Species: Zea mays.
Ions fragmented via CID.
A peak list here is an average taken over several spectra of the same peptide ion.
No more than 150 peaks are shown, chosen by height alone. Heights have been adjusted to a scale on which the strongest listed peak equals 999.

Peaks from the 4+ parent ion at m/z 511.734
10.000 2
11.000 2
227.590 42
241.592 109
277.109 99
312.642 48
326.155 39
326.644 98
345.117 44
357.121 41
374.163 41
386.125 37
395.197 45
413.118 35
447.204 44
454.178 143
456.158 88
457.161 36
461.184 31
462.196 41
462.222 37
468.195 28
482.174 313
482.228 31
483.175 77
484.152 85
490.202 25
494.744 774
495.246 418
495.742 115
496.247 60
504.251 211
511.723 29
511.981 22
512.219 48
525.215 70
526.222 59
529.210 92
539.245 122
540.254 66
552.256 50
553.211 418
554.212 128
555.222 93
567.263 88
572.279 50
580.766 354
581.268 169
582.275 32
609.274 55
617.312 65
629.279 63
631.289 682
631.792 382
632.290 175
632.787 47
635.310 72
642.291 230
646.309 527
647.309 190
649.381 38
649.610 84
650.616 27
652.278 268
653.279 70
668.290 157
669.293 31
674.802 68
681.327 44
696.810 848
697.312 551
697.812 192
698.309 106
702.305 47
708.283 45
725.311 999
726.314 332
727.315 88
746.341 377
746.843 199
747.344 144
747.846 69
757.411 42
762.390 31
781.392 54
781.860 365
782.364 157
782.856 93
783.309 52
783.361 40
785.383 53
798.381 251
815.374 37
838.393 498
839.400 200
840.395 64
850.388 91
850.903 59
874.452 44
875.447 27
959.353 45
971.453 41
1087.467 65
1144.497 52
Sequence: PSC[Carbamidomethyl]HAVMTGDWRPSATDR
Estimated confidence: secure, 99%
Explained intensity: 67%
What each peak is: 462.222 y4, 646.309 y6 +PS, 494.744 y8 2+ +WR, 552.256 y9 2+ +D, 580.766 y10 2+ +G, 631.289 y11 2+ +T, 696.810 y12 2+ +M, 746.341 y13 2+ +V, 781.860 y14 2+ +A, 850.388 y15 2+ +H, 567.263 y15 3+, 649.610 y17 3+ +SC[Carbamidomethyl], 345.117 b3 +PSC[Carbamidomethyl], 482.174 b4 +H, 241.592 b4 2+, 553.211 b5 +A, 277.109 b5 2+, 652.278 b6 +V, 326.644 b6 2+, 783.309 b7 +M, 374.163 y3-NH3, 629.279 y6-NH3, 785.383 y7-NH3, 971.453 y8-NH3, 454.178 a4, 525.215 a5, 511.723 precursor 4+, 456.158 internal SC[Carbamidomethyl]HA, 468.195 internal C[Carbamidomethyl]HAV, 457.161 internal SC[Carbamidomethyl]HA isotope, 483.175 b4 isotope, 495.246 y8 2+ isotope, 495.742 y8 2+ 2nd isotope, 496.247 y8 2+ 3rd isotope, 511.981 precursor 4+ isotope, 554.212 b5 isotope, 555.222 b5 2nd isotope, 581.268 y10 2+ isotope, 631.792 y11 2+ isotope, 632.290 y11 2+ 2nd isotope, 632.787 y11 2+ 3rd isotope, 647.309 y6 isotope, 653.279 b6 isotope, 697.312 y12 2+ isotope, 697.812 y12 2+ 2nd isotope, 698.309 y12 2+ 3rd isotope, 746.843 y13 2+ isotope, 747.344 y13 2+ 2nd isotope, 747.846 y13 2+ 3rd isotope, 782.364 y14 2+ isotope, 782.856 y14 2+ 2nd isotope, 783.361 y14 2+ 3rd isotope, 850.903 y15 2+ isotope